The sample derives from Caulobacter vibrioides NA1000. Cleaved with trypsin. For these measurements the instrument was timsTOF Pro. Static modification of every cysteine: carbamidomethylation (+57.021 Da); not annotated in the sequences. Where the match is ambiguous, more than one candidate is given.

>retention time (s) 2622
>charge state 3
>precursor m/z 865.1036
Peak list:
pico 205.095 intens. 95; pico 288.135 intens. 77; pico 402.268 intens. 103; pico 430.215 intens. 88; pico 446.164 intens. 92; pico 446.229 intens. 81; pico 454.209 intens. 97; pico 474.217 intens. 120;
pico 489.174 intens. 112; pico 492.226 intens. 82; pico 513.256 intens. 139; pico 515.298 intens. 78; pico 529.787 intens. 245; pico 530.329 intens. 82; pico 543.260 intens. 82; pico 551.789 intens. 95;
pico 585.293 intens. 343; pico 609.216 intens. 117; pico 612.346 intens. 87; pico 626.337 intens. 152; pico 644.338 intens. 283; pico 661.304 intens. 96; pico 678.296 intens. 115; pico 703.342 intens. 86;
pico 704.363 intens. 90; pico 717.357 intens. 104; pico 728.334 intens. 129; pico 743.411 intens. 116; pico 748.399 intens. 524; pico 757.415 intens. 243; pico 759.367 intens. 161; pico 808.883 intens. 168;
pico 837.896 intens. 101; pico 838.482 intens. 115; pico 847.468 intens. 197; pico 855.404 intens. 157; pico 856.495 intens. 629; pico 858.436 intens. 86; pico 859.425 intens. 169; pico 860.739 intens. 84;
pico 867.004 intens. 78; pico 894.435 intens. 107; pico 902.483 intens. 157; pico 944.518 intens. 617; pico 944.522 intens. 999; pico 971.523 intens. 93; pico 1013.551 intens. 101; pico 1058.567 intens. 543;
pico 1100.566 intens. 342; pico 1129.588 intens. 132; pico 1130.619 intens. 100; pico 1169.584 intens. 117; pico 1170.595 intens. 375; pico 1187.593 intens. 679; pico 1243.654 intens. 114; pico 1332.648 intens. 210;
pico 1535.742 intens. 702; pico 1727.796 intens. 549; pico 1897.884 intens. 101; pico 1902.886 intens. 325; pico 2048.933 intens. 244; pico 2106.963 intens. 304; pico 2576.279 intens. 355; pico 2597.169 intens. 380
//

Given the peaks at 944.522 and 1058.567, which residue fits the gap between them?
The step is 114.045; asparagine (N) has residue mass 114.043 and matches it.

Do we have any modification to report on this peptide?
No, there is none to report.

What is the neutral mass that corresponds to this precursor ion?
2592.289 Da, where the mass equals 3 times (m/z − 1.00728).

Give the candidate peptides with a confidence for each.
1. IPGGAFTLVDESYNANPVSMQAALK | 98%

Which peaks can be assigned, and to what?
| m/z | ion |
|---|---|
| 402.268 | y4 |
| 530.329 | y5 |
| 748.399 | y7 |
| 847.468 | y8 |
| 944.522 | y9 |
| 1058.567 | y10 |
| 529.787 | y10 2+ |
| 1129.588 | y11 |
| 1243.654 | y12 |
| 644.338 | b7 |
| 757.415 | b8 |
| 856.495 | b9 |
| 971.523 | b10 |
| 1100.566 | b11 |
| 1187.593 | b12 |
| 1535.742 | b15 |
| 626.337 | b7-H2O |
| 838.482 | b9-H2O |
| 1169.584 | b12-H2O |
| 1332.648 | b13-H2O |
| 859.425 | precursor-NH3 3+ |
| 543.260 | int(PVSMQ) |

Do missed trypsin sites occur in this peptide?
Missed sites: 0.

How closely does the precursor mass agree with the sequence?
The calculated value is m/z 865.1037, and the resulting error is -0.2 ppm.

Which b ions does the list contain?
b7, b8, b9, b10, b11, b12 and b15.

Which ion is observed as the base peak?
m/z 944.522 = y9; the last 9 residues (PVSMQAALK), charge 1+.